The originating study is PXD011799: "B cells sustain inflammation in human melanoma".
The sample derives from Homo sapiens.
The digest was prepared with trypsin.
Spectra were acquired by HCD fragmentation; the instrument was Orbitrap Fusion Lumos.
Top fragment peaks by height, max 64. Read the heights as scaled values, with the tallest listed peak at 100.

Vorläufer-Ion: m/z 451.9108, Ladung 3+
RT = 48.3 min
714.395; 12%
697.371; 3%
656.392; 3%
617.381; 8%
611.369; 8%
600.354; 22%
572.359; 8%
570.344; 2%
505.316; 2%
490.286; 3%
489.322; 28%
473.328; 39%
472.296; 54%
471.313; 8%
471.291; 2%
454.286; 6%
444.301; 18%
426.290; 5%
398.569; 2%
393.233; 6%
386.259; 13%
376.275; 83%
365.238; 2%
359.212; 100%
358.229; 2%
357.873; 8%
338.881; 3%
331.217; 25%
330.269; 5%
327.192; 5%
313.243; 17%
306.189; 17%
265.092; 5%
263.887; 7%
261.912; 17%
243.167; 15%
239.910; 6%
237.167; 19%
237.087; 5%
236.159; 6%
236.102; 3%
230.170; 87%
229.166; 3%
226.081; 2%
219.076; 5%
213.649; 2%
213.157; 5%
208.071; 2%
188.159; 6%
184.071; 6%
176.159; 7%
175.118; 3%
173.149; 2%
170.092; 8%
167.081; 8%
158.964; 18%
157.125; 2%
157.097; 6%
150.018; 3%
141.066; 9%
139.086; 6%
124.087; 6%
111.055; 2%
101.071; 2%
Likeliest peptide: (tmt)-ELQNS(ph)PK(tmt) (very strong, 99%)
Modifications: a TMT 6/10/11-plex tag on the N-terminus, phosphorylation on S5 and a TMT 6/10/11-plex tag on K7; Molecular formula: C50[13C]8H99N12[15N]2O20P; Mass error: -0.1 ppm; Matched intensity: 60%; Cleavages seen: 6 of 6; From protein: Pleckstrin homology domain-containing family G member 1 (PLEKHG1, Q9ULL1); Location: 630-636; Species: Homo sapiens; Precursor neutral mass: 1352.711 Da
Ions assigned: 376.275 y1, 473.328 y2, 237.167 y2 2+, 359.212 b1, 472.296 b2, 600.354 b3, 714.395 b4, 656.392 y4-H3PO4, 454.286 b2-H2O, 697.371 b4-NH3, 331.217 a1, 444.301 a2, 572.359 a3, 101.071 Q immonium, 230.170 intact tag